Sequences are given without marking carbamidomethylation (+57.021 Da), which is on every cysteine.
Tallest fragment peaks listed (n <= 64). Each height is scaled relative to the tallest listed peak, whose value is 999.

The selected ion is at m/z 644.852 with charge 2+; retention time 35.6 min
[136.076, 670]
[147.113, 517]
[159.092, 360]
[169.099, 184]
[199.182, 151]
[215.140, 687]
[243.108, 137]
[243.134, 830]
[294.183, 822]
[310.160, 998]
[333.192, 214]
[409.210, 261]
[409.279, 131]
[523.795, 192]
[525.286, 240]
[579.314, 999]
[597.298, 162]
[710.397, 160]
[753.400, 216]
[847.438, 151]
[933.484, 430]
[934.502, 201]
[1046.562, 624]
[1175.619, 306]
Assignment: IELK(bio)GIDFK (strong, 90%)
PTMs: biotinylation on K4 | Calculated monoisotopic mass: 1287.6897 Da | Cleavages seen: 7 of 8 | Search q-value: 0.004
Fragment ions: 147.11 (y1), 215.14 (a2), 243.13 (b2), 294.18 (y2), 409.21 (y3), 523.80 (y7²⁺), 525.29 (LK(bio)G internal), 579.31 (y5), 710.40 (b4), 933.48 (y6), 1046.56 (y7), 1175.62 (y8)

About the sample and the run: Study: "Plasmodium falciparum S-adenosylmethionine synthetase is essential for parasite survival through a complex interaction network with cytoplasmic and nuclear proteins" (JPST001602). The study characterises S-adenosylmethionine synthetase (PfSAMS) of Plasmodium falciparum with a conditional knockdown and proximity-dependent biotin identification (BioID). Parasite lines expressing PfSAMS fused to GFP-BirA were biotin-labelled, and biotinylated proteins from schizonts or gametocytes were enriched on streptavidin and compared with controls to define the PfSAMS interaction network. The sample: organism: Plasmodium falciparum; strain: NF54; extract: streptavidin pull-down of biotinylated proteins; method: nanoLC-MS/MS Orbitrap Exploris 480 DDA positive mode. Digest: trypsin. Peptide fragmentation: HCD.